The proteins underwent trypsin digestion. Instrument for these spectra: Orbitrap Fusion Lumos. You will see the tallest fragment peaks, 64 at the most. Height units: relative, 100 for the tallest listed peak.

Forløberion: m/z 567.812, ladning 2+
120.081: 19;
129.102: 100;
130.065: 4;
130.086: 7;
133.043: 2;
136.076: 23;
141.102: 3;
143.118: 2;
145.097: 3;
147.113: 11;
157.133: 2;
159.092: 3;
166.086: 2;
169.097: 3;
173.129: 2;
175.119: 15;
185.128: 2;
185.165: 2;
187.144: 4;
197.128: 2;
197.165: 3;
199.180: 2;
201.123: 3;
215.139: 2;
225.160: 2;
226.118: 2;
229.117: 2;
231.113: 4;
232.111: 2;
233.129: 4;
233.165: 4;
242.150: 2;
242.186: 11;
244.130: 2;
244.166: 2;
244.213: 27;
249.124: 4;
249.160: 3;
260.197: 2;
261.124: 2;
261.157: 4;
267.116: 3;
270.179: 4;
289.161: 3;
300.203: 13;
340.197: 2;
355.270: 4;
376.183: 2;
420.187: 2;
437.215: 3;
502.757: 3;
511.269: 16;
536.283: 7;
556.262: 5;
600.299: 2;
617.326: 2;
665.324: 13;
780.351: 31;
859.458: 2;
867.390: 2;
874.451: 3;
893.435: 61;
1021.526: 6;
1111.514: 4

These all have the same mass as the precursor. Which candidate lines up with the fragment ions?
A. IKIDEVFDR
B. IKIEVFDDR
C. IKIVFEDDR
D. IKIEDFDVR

Option A. b and y ions matched: 10 for A, 7 for B, 7 for C and 8 for D.

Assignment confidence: almost certain, 99%
Identified fragments: 175.119 -> y1; 437.215 -> y3; 536.283 -> y4; 665.324 -> y5; 780.351 -> y6; 893.435 -> y7; 1021.526 -> y8; 511.269 -> y8++; 242.186 -> b2; 355.270 -> b3; 420.187 -> y3-NH3; 502.757 -> y8-NH3++; 225.160 -> b2-NH3; 120.081 -> imm F